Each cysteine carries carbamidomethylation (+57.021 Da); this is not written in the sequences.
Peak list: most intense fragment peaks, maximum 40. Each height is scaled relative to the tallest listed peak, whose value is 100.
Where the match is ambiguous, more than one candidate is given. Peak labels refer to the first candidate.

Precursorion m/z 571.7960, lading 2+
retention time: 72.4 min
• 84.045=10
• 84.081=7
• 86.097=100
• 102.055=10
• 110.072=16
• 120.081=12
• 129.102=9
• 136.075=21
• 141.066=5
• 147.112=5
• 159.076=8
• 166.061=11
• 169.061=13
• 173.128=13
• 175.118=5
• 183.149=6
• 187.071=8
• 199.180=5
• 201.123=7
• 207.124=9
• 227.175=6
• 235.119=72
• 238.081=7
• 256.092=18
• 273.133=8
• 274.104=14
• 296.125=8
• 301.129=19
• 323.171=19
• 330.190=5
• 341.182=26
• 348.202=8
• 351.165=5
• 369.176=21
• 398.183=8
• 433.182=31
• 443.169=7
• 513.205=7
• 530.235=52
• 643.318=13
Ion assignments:
296.125 y2+
433.182 y3+
530.235 y4+
643.318 y5+
187.071 b2+
274.104 b3+
513.205 y4-NH3+
169.061 b2-H2O+
256.092 b3-H2O+
369.176 b4-H2O+
102.055 a1+
159.076 a2+
173.128 int(SL-CO)
199.180 int(LL-CO)
201.123 int(SL)
207.124 int(PH-CO)
227.175 int(LL)
235.119 int(PH)
273.133 int(HY-CO)
301.129 int(HY)
348.202 int(LPH)
398.183 int(PHY)
84.045 imm E-H2O
86.097 imm L/I
110.072 imm H
136.075 imm Y
Candidate: EGSLLLPHYN
Certainty: low
Lower-ranked matches: EGSILLPHYN (low)
I/L variants: identical fragment masses.
Neutral mass: 1141.577 Da

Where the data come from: The digestion used trypsin. Mass spectrometer used: Q Exactive HF.